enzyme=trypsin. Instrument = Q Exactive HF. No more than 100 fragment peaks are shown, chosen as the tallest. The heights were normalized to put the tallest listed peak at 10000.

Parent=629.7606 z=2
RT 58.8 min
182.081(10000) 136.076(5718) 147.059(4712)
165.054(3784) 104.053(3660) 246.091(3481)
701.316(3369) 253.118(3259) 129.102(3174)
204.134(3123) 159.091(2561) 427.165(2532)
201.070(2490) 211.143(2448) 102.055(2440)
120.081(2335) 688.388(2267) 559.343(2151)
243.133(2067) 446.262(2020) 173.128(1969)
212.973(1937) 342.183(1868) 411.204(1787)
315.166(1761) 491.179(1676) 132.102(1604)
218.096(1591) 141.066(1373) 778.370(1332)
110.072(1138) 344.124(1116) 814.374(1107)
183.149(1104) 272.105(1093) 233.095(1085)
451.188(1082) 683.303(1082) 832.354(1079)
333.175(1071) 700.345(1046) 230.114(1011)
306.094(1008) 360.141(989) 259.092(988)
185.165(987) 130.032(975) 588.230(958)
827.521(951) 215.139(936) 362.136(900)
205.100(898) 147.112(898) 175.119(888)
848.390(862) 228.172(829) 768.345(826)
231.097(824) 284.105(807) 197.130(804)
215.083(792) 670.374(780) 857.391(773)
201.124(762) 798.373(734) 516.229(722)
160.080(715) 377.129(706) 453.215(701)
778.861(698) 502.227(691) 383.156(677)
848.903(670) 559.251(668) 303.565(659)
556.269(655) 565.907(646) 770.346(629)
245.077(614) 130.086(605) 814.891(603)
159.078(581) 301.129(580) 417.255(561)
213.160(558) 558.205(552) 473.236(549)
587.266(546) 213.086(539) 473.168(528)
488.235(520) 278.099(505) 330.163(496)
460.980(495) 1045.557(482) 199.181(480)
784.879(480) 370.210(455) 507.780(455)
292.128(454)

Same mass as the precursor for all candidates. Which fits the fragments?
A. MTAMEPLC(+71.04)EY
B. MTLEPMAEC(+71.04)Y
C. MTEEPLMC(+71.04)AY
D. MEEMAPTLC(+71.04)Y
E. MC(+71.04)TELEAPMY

It's C: MTEEPLMC(+71.04)AY. In terms of matched b and y ions, the counts are 2 for A, 2 for B, 11 for C, 1 for D and 2 for E.

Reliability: 99%
Peak identities: 102.06 (immonium E); 104.05 (immonium M); 136.08 (immonium Y); 182.08 (y1); 205.10 (a2); 215.08 (b2-H2O); 233.10 (b2); 253.12 (y2); 342.18 (internal PLM); 344.12 (b3-H2O); 360.14 (internal TEE); 362.14 (b3); 377.13 (internal MC(+71.04)A); 427.17 (y3); 473.17 (b4-H2O); 491.18 (b4); 516.23 (internal PLMC(+71.04)); 558.21 (y4); 587.27 (internal PLMC(+71.04)A); 588.23 (b5); 683.30 (b6-H2O); 701.32 (b6); 768.35 (y6); 832.35 (b7)